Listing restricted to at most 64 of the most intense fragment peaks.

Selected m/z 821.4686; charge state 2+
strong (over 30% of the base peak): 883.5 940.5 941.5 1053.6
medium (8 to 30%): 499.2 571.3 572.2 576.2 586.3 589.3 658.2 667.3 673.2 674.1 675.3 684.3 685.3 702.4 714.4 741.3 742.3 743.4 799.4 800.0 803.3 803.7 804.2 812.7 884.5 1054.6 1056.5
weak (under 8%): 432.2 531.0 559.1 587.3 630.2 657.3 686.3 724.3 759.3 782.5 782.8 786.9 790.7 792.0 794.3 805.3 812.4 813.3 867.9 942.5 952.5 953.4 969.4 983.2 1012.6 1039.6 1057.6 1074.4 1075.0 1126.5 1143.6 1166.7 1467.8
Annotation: y5 = 499.2, y6 +S = 586.3, y7 +S = 673.2, y9 +PL = 883.5, y10 +G = 940.5, y11 +L = 1053.6, y12 +L = 1166.7, y14^2 +FN = 714.4, b5 = 589.3, b6 +L = 702.4, b7 +G = 759.3, b9 +PL = 969.4, b10 +S = 1056.5, b11 +S = 1143.6, b15 = 1467.8, b5-H2O = 571.3, b6-H2O = 684.3, b7-H2O = 741.3, b7-NH3 = 742.3, b9-NH3 = 952.5, b10-NH3 = 1039.6, b11-NH3 = 1126.5, prec-H2O^2 = 812.7, y6 13C = 587.3, y7 13C = 674.1, b7-NH3 13C = 743.4, y9 13C = 884.5, y10 13C = 941.5, y11 13C = 1054.6, b10 13C = 1057.6
Interpretation: TIFNLLGPLSSPAGVR
Posterior probability: 0.99
Elemental formula: C75H124N20O21
Error: -1.4 ppm
Matched intensity: 68%
Bond coverage: 9 of 15
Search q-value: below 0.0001
Measured neutral mass: 1640.923 Da
Residues the ladder does not order: T1-I2, F3-N4, P8-L9, P12-V15

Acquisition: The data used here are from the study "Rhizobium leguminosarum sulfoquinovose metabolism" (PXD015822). Sample source (organism): Rhizobium cf. leguminosarum. Sample details: material: whole cell lysate; treatment: sulfoquinovose. The protein sample was treated with trypsin for digestion. Note that the data were acquired on LTQ Orbitrap Elite with CID fragmentation. Fragments were measured at unit resolution, so match them within 0.5 m/z.